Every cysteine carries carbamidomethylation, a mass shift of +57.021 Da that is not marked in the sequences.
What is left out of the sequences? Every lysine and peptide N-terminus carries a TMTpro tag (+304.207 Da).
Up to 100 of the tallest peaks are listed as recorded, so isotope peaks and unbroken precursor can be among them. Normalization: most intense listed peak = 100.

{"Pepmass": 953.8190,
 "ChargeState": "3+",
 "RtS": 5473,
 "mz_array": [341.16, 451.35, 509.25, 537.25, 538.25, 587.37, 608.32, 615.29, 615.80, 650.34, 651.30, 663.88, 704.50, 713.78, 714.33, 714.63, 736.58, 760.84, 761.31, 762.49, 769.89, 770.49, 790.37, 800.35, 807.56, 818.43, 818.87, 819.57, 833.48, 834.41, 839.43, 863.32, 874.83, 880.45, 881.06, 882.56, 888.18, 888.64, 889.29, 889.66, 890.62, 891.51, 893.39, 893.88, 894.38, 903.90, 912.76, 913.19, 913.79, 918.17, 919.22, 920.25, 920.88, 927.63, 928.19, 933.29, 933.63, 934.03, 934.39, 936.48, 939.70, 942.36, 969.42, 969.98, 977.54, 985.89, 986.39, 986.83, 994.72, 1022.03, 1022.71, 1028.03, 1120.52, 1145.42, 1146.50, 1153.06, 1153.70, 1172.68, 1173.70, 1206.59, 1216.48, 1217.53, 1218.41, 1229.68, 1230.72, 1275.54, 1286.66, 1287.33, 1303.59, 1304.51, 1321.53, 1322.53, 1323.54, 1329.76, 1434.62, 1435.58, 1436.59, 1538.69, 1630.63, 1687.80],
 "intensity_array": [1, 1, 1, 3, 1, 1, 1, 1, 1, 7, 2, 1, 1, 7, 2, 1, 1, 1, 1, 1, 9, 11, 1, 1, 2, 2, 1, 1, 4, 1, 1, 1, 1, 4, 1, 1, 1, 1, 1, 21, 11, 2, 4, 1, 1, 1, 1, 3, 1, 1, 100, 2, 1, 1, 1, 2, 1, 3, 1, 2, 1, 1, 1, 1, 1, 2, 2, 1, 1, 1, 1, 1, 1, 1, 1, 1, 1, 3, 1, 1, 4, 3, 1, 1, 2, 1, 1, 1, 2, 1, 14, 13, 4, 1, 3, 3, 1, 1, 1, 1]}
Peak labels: 650.34 (y6), 1321.53 (y13), 1434.62 (y14), 889.66 (b6), 1172.68 (b9), 769.89 (b13²⁺), 934.03 (b17²⁺), 919.22 (b25³⁺), 1303.59 (y13-H2O), 651.30 (y6+i), 1173.70 (b9+i), 1304.51 (y13-H2O+i), 1322.53 (y13+i), 1435.58 (y14+i)
Suggested sequence: ILSSLAPGEGPVLPSGSVEDSEEQAS
Est. probability: 0.90
Close rivals: none close
PTMs: only the fixed ones | Formula: C116[13C]7H200N28[15N]2O47 | Explained intensity: 57% | Backbone bonds with an ion: 7 of 25 | Source protein: Chromosome (Plasmid) partitioning protein ParB (KY5_4056c, A0A291QC70) | Neutral mass: 2858.435 Da

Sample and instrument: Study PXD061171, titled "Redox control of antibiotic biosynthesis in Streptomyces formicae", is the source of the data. The sample derives from Streptomyces formicae. Sample details: material: whole-cell biomass; medium: SFM agar; time: 5 days growth. Enzyme: trypsin. Note that the data were acquired on Orbitrap Eclipse with CID fragmentation. The fragment scans are low resolution (about ±0.5 m/z).